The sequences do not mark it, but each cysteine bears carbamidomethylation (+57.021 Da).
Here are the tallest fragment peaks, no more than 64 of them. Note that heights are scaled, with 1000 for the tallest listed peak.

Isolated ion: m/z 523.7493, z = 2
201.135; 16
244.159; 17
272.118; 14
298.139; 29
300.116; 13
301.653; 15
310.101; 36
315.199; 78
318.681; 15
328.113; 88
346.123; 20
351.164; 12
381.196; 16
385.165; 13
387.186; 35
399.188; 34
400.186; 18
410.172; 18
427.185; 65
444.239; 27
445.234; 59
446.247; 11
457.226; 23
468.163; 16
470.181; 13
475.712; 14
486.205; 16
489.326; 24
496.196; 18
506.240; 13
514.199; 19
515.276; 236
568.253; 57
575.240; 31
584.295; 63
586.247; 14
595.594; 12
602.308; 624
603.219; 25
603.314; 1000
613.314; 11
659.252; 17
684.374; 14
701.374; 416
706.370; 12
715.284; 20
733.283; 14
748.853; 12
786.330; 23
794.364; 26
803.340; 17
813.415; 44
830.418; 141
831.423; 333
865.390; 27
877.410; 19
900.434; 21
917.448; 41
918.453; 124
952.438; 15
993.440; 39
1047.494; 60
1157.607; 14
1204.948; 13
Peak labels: 244.159 is y2 +PK, 315.199 is y3 +A, 444.239 is y4 +E, 515.276 is y5 +A, 602.308 is y6 +S, 301.653 is y6++, 701.374 is y7 +V, 830.418 is y8 +E, 917.448 is y9 +S, 346.123 is b3 +ESE, 803.340 is b8, 584.295 is y6-H2O, 328.113 is b3-H2O, 298.139 is int EAP, 387.186 is int EVSA
Interpretation: ESEVSAEAPK
Reliability: 99%
PTMs: none
Elemental formula: C43H71N11O19
Calculated mass: 1045.4928 Da
Intensity explained: 43%
Bond coverage: 8 of 9
Stretches of unproven order: P9-K10

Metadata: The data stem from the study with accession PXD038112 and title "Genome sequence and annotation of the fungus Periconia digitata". The origin of the sample is Periconia digitata. Sample details: strain: Y3 (CNCM I-4278); material: mycelium. Proteolytic enzyme: trypsin. Mass spectrometer used: timsTOF Pro.